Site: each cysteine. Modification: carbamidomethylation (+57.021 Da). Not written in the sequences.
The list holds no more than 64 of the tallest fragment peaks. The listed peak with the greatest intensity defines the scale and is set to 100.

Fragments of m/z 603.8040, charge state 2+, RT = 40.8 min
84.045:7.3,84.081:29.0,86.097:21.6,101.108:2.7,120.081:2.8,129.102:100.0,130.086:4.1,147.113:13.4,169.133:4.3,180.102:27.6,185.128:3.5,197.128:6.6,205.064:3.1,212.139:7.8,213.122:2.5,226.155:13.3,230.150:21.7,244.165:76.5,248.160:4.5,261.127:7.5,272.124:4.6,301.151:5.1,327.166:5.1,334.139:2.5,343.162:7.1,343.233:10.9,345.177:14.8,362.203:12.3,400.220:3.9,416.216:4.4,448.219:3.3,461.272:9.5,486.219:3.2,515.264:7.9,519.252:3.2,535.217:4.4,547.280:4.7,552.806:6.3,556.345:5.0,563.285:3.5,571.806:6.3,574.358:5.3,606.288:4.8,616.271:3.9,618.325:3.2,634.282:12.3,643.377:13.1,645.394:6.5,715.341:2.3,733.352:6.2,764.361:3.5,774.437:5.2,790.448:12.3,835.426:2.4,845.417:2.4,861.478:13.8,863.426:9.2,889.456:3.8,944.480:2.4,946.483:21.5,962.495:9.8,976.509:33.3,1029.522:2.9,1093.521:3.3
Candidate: IM[+15.9949]GDEALVNTK
Assignment confidence: very strong
Lower-ranked matches: -
Modified residues: oxidation on M2
Calculated mass: 1205.5962 Da
Share of listed intensity explained: 47%
Bonds covered: 10 of 10
Source protein: Porin (PBR_0518, D8DYZ0)
Location: 258-268
Order not fixed by the main ion series: none
Assignments: 147.11 -> y1 +K | 248.16 -> y2 +T | 362.20 -> y3 +N | 461.27 -> y4 +V | 574.36 -> y5 +L | 645.39 -> y6 +A | 774.44 -> y7 +E | 889.46 -> y8 +D | 946.48 -> y9 +G | 1093.52 -> y10 +M[+15.9949] | 261.13 -> b2 +IM[+15.9949] | 845.42 -> b8 | 129.10 -> y1-H2O | 130.09 -> y1-NH3 | 230.15 -> y2-H2O | 345.18 -> y3-NH3 | 556.35 -> y5-H2O | 1029.52 -> y10-CH4SO | 197.13 -> b2-CH4SO | 571.81 -> p-CH4SO^2 | 84.05 -> E-H2O immonium | 84.08 -> K-NH3 immonium | 86.10 -> L/I immonium | 101.11 -> K immonium
Probably mixed in: TKDAFSGGVVPK/2 at m/z 603.33, with 244.17 -> y2 | 343.23 -> y3 | 416.22 -> b4 | 563.29 -> b5 | 643.38 -> y7 | 764.36 -> b8 | 790.45 -> y8 | 861.48 -> y9 | 863.43 -> b9 | 962.50 -> b10 | 976.51 -> y10

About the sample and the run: Source organism: Segatella baroniae B14. Sample conditions: strain: B14; material: cells; medium: M2-B. Digestion of the proteins employed trypsin. Spectra were recorded on Q Exactive HF using HCD fragmentation.